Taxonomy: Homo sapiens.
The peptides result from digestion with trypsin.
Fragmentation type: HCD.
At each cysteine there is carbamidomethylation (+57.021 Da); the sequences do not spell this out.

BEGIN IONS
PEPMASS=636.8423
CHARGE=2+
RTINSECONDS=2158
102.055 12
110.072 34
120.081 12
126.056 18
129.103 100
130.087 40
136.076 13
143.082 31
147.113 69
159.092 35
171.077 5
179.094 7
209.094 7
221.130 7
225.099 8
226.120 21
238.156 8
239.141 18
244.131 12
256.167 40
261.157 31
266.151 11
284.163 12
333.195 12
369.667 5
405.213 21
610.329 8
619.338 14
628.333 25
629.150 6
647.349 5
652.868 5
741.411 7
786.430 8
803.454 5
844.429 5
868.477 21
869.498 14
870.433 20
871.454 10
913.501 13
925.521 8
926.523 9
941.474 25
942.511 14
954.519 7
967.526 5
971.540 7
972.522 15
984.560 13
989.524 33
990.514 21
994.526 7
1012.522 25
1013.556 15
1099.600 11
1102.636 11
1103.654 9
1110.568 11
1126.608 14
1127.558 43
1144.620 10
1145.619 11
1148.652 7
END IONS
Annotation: y1 (147.113), y2 (261.157), y4 (405.213), y6 (647.349), y7 (803.454), y8 (989.524), b1 (171.077), b2 (284.163), b6 (868.477), b8 (1012.522), y1-18 (129.103), y1-17 (130.087), y2-17 (244.131), y7-17 (786.430), b2-18 (266.151), b8-18 (994.526), a1 (143.082), a2 (256.167), precursor-17^2 (628.333), imm. E (102.055), imm. W (159.092)
Top hit: [+42.0106]-QIWRIEGSNK (prob. 0.98)
Mods: acetylation on the N-terminus
Formula: C56H89N17O17
Precursor error: +6.1 ppm
Intensity explained: 50%
Protein's organism: Homo sapiens
Precursor neutral mass: 1271.670 Da